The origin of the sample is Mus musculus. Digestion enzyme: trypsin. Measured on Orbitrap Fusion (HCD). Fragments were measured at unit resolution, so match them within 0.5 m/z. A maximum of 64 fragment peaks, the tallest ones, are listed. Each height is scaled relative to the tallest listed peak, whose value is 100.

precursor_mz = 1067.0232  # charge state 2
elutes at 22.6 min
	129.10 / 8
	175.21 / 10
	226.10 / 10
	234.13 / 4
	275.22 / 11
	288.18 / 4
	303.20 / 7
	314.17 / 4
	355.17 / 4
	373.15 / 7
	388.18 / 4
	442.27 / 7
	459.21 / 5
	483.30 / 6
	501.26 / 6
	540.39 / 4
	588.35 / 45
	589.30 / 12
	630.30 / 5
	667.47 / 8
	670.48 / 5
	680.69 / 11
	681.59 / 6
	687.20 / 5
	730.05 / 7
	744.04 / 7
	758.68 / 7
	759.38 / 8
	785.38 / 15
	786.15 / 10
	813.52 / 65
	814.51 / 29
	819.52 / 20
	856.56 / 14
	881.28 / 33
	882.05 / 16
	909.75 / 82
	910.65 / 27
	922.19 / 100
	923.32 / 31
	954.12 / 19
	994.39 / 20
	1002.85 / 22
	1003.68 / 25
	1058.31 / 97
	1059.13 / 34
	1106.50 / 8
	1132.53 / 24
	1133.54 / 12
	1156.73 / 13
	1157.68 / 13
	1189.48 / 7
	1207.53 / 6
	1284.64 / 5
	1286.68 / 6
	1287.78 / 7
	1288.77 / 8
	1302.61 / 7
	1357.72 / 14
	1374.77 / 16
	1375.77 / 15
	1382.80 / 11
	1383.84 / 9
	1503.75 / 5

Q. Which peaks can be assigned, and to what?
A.
275.22  y2
588.35  y5
813.52  y7
1156.73  y10
1287.78  y11
1374.77  y12
1503.75  y13
881.28  y16^2+
373.15  b4
501.26  b6
630.30  b7
759.38  b8
1106.50  b11
1207.53  b12
129.10  y1-H2O
1357.72  y12-NH3
355.17  b4-H2O
483.30  b6-H2O
1189.48  b12-H2O
1302.61  b13-H2O
1058.31  p-H2O^2+
589.30  y5 isotope
814.51  y7 isotope
1375.77  y12 isotope

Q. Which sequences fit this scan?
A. LGSDGAEESMETLPKPSEKK
Probability correct: 99%
Lower-ranked matches: none in contention

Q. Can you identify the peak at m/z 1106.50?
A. The identity of the m/z 1106.50 peak is b11: the first 11 residues (LGSDGAEESME), charge 1+.

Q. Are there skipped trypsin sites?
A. The peptide has 1, after K19.

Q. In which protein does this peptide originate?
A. Nucleolar RNA helicase 2 (Ddx21, Q9JIK5), residues 11 to 30.

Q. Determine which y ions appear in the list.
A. y2, y5, y7, y10, y11, y12, y13 and y16.